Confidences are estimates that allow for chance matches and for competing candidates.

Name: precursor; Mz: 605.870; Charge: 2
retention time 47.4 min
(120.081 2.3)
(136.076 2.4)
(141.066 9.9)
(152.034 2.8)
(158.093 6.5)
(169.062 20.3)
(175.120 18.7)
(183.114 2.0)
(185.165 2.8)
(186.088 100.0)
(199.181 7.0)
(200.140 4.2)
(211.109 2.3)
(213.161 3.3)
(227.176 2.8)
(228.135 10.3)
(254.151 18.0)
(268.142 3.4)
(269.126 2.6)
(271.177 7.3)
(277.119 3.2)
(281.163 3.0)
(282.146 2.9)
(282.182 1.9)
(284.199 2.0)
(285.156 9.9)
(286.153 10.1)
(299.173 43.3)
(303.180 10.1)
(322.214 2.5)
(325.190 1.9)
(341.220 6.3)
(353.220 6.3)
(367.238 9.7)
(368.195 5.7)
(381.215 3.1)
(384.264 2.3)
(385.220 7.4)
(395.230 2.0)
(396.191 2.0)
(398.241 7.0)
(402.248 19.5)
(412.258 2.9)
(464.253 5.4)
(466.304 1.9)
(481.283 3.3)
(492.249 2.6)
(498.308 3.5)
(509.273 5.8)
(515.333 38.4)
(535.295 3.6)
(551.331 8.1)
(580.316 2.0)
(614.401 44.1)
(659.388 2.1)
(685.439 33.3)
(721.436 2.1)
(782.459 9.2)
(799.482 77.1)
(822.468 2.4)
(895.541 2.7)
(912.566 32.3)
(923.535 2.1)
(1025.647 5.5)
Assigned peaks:
- y1, 175.120
- y2, 303.180
- y3, 402.248
- y4, 515.333
- y5, 614.401
- y6, 685.439
- y7, 799.482
- y8, 912.566
- y9, 1025.647
- b2, 186.088
- b3, 299.173
- b4, 412.258
- y2-NH3, 286.153
- y3-NH3, 385.220
- y4-NH3, 498.308
- y7-NH3, 782.459
- y8-NH3, 895.541
- b2-NH3, 169.062
- b3-H2O, 281.163
- b3-NH3, 282.146
- b4-NH3, 395.230
- b5-NH3, 509.273
- b6-NH3, 580.316
- a2, 158.093
- a3, 271.177
- a4, 384.264
- internal-VI-CO, 185.165
- internal-LL-CO, 199.181
- internal-NL-CO, 200.140
- internal-VI, 213.161
- internal-LL, 227.176
- internal-NL, 228.135
- internal-AVI, 284.199
- internal-NAV, 285.156
- internal-NLL, 341.220
- internal-LNAV, 398.241
Possible identities:
#1 ANLLNAVIVQR - 99%
PTMs: none; Monoisotopic mass: 1209.7194 Da; Observed mass: 1209.725 Da; Order not shown by the fragments: A1-N2

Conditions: The biological material was derived from Homo sapiens. Tandem mass spectra were obtained by HCD.